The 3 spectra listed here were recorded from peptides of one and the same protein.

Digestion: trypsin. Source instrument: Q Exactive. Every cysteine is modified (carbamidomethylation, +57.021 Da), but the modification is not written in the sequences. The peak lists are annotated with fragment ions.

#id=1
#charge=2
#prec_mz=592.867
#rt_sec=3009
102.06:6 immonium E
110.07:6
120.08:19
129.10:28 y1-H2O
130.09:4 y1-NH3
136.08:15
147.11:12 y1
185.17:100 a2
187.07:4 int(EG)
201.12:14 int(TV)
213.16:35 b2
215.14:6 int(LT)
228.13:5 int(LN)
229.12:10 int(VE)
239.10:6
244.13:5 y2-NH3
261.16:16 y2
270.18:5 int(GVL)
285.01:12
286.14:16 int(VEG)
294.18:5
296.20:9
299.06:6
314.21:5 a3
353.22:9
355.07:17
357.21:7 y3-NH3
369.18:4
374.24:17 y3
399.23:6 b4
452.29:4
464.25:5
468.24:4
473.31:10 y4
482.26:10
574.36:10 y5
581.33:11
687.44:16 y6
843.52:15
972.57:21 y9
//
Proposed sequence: IVEGVLTVLNK
Certainty: 99%

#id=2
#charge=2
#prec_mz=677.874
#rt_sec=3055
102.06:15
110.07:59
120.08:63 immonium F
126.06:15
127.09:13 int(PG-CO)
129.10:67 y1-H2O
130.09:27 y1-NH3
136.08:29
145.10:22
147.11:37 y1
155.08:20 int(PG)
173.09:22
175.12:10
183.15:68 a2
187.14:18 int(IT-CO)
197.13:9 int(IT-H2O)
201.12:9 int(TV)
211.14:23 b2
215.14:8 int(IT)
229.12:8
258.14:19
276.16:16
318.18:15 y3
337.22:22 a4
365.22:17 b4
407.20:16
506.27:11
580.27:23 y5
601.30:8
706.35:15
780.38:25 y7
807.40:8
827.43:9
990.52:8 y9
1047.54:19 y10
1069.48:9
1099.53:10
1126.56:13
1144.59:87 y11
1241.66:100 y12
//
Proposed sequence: LPPGPITVFDNGK
Certainty: 99%

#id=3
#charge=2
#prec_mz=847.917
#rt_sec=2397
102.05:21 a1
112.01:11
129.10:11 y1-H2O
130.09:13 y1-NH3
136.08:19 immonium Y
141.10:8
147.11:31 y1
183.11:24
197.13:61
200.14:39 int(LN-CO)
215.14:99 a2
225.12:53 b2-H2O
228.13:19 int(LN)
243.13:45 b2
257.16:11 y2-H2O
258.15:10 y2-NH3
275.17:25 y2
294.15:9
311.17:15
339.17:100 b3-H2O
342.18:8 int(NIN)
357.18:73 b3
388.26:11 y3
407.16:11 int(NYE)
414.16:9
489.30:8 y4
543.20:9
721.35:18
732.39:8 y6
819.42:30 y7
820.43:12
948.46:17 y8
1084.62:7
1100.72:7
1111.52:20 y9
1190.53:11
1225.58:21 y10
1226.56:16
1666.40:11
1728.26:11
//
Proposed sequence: ELNINYESENTLQK
Certainty: 99%

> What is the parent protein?
DUF4139 domain-containing protein (TPE_0016, S6A7Q9, Treponema pedis).

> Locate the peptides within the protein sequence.
ELNINYESENTLQK (86-99), LPPGPITVFDNGK (417-429), IVEGVLTVLNK (472-482).

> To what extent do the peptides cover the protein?
A total of 38 of 672 residues (6%).